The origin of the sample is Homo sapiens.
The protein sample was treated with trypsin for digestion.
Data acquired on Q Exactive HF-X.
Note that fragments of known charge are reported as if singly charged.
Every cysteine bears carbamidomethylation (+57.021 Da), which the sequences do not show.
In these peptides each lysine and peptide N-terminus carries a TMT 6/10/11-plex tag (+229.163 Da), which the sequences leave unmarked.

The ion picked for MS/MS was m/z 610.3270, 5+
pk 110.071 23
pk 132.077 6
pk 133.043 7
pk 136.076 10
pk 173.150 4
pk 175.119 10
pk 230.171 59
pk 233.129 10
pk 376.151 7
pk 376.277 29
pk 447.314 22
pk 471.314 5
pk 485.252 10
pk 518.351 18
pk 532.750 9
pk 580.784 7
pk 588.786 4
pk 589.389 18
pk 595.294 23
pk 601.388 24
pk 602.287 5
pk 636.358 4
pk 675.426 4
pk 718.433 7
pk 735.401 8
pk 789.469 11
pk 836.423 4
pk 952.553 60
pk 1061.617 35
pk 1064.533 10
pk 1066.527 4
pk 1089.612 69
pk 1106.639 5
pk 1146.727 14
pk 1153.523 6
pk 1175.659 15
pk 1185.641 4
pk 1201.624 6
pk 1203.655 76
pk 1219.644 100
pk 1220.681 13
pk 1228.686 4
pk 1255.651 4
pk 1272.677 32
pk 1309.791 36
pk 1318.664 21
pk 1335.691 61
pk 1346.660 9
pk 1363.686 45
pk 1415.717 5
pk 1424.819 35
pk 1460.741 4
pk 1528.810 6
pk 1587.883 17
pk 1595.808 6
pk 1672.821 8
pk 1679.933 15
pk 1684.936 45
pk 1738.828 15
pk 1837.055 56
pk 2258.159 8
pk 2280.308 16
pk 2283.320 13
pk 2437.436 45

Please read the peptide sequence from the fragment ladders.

With m/z 610.3270 and charge 5+, the precursor has a neutral mass of 3046.599 Da.

y series from the C-terminal end, starting value H2O + H+ (19.018):
y1 376.277: +357.259 = K(+229.16)
y2 447.314: +71.037 = A
y3 518.351: +71.037 = A
y4 589.389: +71.038 = A
y5 718.433: +129.044 = E
y6 789.469: +71.036 = A
y7 1146.727: +357.258 = K(+229.16)
y8 1309.791: +163.064 = Y
y9 1424.819: +115.028 = D
y10 1587.883: +163.064 = Y
y11 1684.936: +97.053 = P
From the last y ion to the intact peptide (MH+): 1362.67 = an unread stretch

In the b series, reading runs from the N-terminus and begins at a proton (1.007):
b ion 595.294: +594.287 = an unread stretch
b ion 952.553: +357.259 = K(+229.16)
b ion 1089.612: +137.059 = H
b ion 1203.655: +114.043 = N
b ion 1363.686: +160.031 = C(+57.02)
b ion 1460.741: +97.055 = P
b ion 1738.828: +278.087 = perhaps D + Y, or M + M(+15.99) (order unknown)

Together the steps give [594.287 Da]KHNCPYDYKAEAAAK, with each open stretch written as its mass.

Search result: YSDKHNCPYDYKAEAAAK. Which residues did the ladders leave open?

594.287: (tmt)-YSD, 594.285 by calculation
Whole peptide: calculated 3046.599 Da, measured 3046.599.

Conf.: confident
Assignments: 1203.655 (b6+), 1089.612 (b5+), 1335.691 (a7+), 952.553 (b4+), 230.171 (whole tag), 1363.686 (b7+), 1684.936 (y11+), 1309.791 (y8+), 1424.819 (y9+), 1061.617 (a5+), 376.277 (y1+), 595.294 (b3+), 110.071 (immonium H), 447.314 (y2+), 589.389 (y4+), 518.351 (y3+), 1587.883 (y10+), 1738.828 (b10+), 1175.659 (a6+), 1146.727 (y7+), 789.469 (y6+), 136.076 (immonium Y), 1346.660 (b7-NH3+), 718.433 (y5+), 376.151 (internal-PYD), 133.043 (immonium C(cam)), 636.358 (internal-DYK), 1460.741 (b8+), 1185.641 (b6-H2O+)